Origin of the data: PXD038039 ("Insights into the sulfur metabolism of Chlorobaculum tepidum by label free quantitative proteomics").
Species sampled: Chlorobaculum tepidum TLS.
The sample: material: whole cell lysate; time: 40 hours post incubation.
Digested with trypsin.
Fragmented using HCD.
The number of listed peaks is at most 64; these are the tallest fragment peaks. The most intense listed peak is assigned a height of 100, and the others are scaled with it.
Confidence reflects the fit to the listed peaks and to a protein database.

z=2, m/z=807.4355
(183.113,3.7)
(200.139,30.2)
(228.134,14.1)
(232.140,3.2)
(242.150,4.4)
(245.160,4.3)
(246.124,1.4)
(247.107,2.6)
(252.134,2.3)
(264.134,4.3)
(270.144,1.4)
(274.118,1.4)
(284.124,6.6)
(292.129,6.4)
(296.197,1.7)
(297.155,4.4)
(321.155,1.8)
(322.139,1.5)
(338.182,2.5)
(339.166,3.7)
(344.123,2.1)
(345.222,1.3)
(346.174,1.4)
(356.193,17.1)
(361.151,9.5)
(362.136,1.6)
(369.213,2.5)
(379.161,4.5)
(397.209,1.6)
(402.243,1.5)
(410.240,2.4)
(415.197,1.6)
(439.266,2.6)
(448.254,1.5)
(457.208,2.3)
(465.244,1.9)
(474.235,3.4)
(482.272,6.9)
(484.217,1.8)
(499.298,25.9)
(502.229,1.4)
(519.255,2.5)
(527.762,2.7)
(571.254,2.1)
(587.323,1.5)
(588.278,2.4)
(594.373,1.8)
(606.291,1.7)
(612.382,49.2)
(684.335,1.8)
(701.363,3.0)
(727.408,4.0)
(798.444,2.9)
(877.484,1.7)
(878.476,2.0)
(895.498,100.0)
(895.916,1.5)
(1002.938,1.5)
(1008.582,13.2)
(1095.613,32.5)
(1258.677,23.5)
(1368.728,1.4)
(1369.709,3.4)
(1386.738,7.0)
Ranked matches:
- NIQYSLPADIPGLGR (0.99)
Modifications: none
Elemental formula: C72H116N20O22
Calculated mass: 1612.8573 Da
Mass error: -0.5 ppm
Share of listed intensity explained: 87%
Cleavages seen: 12 of 14
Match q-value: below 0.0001
Measured neutral mass: 1612.856 Da
Order not fixed by the main ion series: N1-I2, G14-R15
Peak identities:
(183.113,3.7) n/a
(200.139,30.2) a2
(228.134,14.1) b2
(232.140,3.2) y2
(242.150,4.4) int. IQ
(245.160,4.3) n/a
(246.124,1.4) n/a
(247.107,2.6) n/a
(252.134,2.3) n/a
(264.134,4.3) int. QY-CO
(270.144,1.4) n/a
(274.118,1.4) n/a
(284.124,6.6) int. PAD
(292.129,6.4) int. QY
(296.197,1.7) n/a
(297.155,4.4) n/a
(321.155,1.8) n/a
(322.139,1.5) n/a
(338.182,2.5) b3-H2O
(339.166,3.7) b3-NH3
(344.123,2.1) n/a
(345.222,1.3) y3
(346.174,1.4) n/a
(356.193,17.1) b3
(361.151,9.5) int. QYS-H2O
(362.136,1.6) n/a
(369.213,2.5) int. SLPA
(379.161,4.5) int. QYS
(397.209,1.6) int. LPAD
(402.243,1.5) y4
(410.240,2.4) n/a
(415.197,1.6) n/a
(439.266,2.6) n/a
(448.254,1.5) y9++
(457.208,2.3) n/a
(465.244,1.9) n/a
(474.235,3.4) n/a
(482.272,6.9) y5-NH3
(484.217,1.8) n/a
(499.298,25.9) y5
(502.229,1.4) b4-NH3
(519.255,2.5) b4
(527.762,2.7) n/a
(571.254,2.1) n/a
(587.323,1.5) n/a
(588.278,2.4) b5-H2O
(594.373,1.8) n/a
(606.291,1.7) b5
(612.382,49.2) y6
(684.335,1.8) n/a
(701.363,3.0) b6-H2O
(727.408,4.0) y7
(798.444,2.9) y8
(877.484,1.7) y9-H2O
(878.476,2.0) y9-NH3
(895.498,100.0) y9
(895.916,1.5) n/a
(1002.938,1.5) n/a
(1008.582,13.2) y10
(1095.613,32.5) y11
(1258.677,23.5) y12
(1368.728,1.4) y13-H2O
(1369.709,3.4) y13-NH3
(1386.738,7.0) y13